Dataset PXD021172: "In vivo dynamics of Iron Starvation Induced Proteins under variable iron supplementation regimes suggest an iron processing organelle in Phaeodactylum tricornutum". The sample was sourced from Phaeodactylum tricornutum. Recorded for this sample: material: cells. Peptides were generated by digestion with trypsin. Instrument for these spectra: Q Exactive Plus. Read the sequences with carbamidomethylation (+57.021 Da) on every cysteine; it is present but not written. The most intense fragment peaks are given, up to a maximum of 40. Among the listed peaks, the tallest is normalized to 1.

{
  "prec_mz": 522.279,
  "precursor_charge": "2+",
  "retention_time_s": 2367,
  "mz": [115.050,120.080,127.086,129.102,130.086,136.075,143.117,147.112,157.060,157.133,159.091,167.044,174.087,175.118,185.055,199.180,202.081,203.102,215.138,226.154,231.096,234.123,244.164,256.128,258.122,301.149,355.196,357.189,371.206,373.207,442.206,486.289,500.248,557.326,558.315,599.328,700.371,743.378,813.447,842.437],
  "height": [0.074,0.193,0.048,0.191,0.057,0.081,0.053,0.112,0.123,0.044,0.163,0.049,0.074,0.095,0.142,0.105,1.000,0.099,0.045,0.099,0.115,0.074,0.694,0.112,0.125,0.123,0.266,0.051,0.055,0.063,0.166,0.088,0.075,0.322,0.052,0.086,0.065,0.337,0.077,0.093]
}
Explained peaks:
| m/z | ion |
|---|---|
| 147.112 | y1 +K |
| 244.164 | y2 +P |
| 373.207 | y3 +E |
| 486.289 | y4 +I |
| 557.326 | y5 +A |
| 202.081 | b2 +SN |
| 301.149 | b3 +V |
| 129.102 | y1-H2O |
| 130.086 | y1-NH3 |
| 226.154 | y2-H2O |
| 355.196 | y3-H2O |
| 185.055 | b2-NH3 |
| 174.087 | a2 |
| 258.122 | int WA |
| 357.189 | int VWA |
| 371.206 | int WAI |
| 500.248 | int WAIE |
| 159.091 | immonium W |
Proposed peptide: SNVWAIEPK
Chance of being right: 99%
PTMs: none | Molecular formula: C48H74N12O14 | Matched intensity: 63% | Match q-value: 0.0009 | Protein: Uncharacterized protein (PHATRDRAFT_49871, B7GC50) | Taxon: Phaeodactylum tricornutum | Measured neutral mass: 1042.543 Da | Order not shown by the fragments: S1-N2